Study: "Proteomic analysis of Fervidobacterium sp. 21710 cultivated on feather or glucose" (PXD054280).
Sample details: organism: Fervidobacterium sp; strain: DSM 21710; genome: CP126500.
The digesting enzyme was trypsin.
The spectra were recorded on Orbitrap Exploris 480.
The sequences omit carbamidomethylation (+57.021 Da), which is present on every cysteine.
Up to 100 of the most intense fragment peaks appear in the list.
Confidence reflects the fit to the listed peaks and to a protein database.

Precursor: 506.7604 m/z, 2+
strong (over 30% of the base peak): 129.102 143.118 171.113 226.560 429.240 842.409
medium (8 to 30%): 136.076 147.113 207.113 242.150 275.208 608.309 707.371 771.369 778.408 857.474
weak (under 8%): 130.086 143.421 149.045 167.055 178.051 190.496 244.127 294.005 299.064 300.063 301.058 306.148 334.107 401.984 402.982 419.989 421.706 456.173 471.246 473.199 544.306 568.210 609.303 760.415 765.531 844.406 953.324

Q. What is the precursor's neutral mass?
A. 1011.506 Da, where the mass equals 2 times (m/z − 1.00728).

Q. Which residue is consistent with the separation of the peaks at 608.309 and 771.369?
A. Spacing 163.060 -> tyrosine (Y), residue mass 163.063.

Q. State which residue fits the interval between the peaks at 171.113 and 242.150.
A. For a gap of 71.037, the match is alanine (A), with residue mass 71.037.

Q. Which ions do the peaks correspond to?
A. y1 +K = 147.113, y2 +K = 275.208, y5 +AM[Oxidation]D = 608.309, y6 +Y = 771.369, y7 +A = 842.409, y7^2 = 421.706, y8^2 +V = 471.246, b2 +AV = 171.113, b3 +A = 242.150, y1-H2O = 129.102, y1-NH3 = 130.086, y5-CH4SO = 544.306, y6-CH4SO = 707.371, y7-CH4SO = 778.408, a2 = 143.118, DK internal = 244.127, AM[Oxidation]D internal = 334.107, imm(Y) = 136.076

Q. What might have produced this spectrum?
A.
#1 AVAYAM[Oxidation]DKK - 0.99

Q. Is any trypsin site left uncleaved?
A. 1 left uncut: after K8.